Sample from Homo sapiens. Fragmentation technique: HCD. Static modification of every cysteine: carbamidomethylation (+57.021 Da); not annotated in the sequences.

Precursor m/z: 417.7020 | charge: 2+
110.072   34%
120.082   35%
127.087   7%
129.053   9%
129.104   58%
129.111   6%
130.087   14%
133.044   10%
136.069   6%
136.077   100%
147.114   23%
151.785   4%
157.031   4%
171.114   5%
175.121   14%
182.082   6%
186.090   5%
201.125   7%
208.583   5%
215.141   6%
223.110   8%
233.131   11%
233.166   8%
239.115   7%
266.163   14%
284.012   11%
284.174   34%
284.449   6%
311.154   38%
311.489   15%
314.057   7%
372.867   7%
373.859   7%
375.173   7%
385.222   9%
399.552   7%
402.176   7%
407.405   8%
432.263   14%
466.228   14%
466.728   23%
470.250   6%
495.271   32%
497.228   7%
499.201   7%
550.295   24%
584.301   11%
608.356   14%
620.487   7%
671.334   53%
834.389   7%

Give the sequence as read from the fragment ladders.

Precursor record: m/z 417.7020 | charge 2+ | neutral mass 833.389 Da.

y-ion ladder, read starting at the C-terminus, from H2O plus a proton (19.018):
y1 147.114: +128.096 = K
y2 284.174: +137.060 = H
y3 470.250: +186.076 = W
y4 584.301: +114.051 = N
y5 671.334: +87.033 = S
MH+ minus the last y ion: 163.06 = Y

YSNWHK matches; calculated mass 833.382 Da.

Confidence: confident
What each peak is:
m/z 147.114: y1
m/z 284.174: y2
m/z 470.250: y3
m/z 584.301: y4
m/z 671.334: y5
m/z 129.104: y1-H2O
m/z 130.087: y1-NH3
m/z 266.163: y2-H2O
m/z 223.110: a2
m/z 110.072: immonium H
m/z 136.077: immonium Y